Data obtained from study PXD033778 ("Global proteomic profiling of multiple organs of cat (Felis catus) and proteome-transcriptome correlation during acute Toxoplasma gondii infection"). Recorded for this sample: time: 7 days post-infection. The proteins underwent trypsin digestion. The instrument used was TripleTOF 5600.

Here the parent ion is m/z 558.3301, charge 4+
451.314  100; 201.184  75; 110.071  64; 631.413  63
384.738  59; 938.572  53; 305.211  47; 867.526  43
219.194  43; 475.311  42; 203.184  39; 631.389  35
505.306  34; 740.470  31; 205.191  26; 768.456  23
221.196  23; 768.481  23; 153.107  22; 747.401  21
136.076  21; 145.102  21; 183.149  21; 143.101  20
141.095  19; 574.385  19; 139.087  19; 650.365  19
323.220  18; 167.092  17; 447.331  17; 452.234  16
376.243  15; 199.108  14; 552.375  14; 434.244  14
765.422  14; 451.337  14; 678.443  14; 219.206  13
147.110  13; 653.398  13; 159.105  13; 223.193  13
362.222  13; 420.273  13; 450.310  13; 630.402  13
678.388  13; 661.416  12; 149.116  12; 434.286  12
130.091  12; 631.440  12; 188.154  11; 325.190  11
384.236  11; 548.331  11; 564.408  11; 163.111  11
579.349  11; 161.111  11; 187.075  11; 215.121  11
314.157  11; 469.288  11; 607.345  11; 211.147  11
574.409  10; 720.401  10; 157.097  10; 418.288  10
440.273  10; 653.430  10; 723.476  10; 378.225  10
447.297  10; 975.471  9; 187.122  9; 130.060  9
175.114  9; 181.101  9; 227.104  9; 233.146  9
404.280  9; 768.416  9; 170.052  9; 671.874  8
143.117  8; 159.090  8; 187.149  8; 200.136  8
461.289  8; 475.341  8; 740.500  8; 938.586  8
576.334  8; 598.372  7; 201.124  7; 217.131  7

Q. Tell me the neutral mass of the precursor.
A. By the relation M = (m/z − 1.00728) × 4, M is 2229.291 Da.

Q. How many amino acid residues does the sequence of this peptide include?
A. Length: 16 residues.

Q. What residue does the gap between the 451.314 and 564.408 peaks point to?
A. The spacing of 113.094 matches leucine or isoleucine (L/I), whose residue mass is 113.084.

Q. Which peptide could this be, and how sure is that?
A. (itraq8)-GIVGHVAAFGEPLNIK(itraq8) (0.99)

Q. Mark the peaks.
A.
- 110.07: immonium H
- 305.21: whole tag
- 384.74: b5++
- 434.29: y1-NH3
- 447.33: a2
- 451.31: y1
- 475.31: b2
- 505.31: b8++
- 564.41: y2
- 574.39: b3
- 607.35: b10++
- 631.41: b4
- 661.42: y3-NH3
- 671.87: b11++
- 678.44: y3
- 720.40: b12++
- 740.47: a5
- 768.46: b5
- 867.53: b6
- 938.57: b7

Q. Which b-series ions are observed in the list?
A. b2, b3, b4, b5, b6, b7, b8, b10, b11 and b12.